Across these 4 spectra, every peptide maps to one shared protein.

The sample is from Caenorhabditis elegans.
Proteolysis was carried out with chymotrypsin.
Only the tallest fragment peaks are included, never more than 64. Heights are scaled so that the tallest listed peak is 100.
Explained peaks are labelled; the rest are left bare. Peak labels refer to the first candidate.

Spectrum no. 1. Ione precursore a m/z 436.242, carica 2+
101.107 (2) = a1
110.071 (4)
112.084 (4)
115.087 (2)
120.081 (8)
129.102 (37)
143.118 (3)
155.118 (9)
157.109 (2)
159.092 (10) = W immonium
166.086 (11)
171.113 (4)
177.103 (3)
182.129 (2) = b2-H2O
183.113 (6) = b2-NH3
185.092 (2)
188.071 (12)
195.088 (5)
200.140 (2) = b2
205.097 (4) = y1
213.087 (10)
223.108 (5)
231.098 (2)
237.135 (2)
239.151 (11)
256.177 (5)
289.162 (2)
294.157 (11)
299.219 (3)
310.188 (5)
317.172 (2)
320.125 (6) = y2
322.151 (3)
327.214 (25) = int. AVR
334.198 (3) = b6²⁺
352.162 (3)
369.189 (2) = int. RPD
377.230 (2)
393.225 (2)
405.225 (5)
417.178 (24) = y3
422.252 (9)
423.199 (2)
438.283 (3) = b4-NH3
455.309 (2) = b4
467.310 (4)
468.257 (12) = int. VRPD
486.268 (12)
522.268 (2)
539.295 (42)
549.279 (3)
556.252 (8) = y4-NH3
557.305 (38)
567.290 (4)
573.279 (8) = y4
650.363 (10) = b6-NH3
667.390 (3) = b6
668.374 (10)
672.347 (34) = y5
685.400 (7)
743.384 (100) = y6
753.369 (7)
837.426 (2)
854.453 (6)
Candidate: KAVRPDW (firm)

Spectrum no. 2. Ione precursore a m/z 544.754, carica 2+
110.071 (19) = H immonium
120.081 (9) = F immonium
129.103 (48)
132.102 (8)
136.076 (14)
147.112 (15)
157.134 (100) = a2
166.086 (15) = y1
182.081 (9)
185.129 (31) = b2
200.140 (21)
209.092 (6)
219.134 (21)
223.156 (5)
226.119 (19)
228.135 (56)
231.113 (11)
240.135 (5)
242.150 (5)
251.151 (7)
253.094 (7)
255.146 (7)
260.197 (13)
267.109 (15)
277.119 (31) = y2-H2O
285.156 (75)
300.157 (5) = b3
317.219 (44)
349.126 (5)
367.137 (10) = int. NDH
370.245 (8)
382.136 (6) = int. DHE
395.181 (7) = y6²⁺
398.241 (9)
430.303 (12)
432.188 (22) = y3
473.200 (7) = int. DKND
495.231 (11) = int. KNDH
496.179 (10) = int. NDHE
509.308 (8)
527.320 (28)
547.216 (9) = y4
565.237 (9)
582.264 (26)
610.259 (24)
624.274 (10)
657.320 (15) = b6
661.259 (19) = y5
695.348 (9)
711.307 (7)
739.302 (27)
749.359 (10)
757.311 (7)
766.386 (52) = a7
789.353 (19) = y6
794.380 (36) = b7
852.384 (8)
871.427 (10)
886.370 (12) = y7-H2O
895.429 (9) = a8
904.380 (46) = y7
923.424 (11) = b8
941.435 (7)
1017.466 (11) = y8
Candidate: ALDKNDHEF (firm)

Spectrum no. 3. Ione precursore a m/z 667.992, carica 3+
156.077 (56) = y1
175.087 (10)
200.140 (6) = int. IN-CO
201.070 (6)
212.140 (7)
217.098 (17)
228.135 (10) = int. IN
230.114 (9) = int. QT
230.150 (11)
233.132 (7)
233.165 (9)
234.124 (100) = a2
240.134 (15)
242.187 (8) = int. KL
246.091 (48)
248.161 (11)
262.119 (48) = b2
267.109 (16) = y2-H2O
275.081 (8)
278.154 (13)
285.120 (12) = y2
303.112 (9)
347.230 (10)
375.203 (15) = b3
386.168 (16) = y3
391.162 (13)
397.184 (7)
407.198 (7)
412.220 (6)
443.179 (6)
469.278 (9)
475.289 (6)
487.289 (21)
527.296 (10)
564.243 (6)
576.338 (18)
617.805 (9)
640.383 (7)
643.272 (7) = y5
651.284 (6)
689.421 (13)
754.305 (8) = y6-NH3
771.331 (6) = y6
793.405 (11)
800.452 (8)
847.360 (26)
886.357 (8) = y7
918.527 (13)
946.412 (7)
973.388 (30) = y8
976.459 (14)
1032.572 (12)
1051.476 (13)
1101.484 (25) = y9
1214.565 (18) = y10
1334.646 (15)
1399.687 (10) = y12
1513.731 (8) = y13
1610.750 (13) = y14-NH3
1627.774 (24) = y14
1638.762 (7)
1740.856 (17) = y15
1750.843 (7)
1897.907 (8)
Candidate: NFINNGKLKSDQEQTEH (firm)

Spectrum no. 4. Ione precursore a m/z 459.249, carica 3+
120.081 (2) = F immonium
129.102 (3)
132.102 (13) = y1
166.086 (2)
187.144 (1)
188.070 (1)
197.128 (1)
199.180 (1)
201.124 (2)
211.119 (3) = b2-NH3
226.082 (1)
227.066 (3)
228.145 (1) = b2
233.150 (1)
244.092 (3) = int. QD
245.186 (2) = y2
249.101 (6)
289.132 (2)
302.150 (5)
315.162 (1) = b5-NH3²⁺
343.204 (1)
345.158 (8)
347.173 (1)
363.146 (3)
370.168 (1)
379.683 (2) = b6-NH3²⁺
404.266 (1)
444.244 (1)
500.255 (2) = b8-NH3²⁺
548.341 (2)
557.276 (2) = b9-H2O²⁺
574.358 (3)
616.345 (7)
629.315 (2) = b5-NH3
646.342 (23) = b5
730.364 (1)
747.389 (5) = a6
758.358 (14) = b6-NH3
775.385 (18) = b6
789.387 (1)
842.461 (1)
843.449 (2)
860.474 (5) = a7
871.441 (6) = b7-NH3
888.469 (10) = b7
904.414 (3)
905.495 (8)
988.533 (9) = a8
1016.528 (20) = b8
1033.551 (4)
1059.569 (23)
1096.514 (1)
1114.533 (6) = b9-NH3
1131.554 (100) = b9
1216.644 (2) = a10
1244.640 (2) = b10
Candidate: ARFRDEIQDLL (firm)

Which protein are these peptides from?
Mitochondrial Ribosomal Protein, Small (mrps-22, Q9U3Q0).

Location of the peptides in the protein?
ALDKNDHEF (192-200), KAVRPDW (279-285), ARFRDEIQDLL (307-317), NFINNGKLKSDQEQTEH (318-334).

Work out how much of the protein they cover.
44 of 418 residues covered (11%).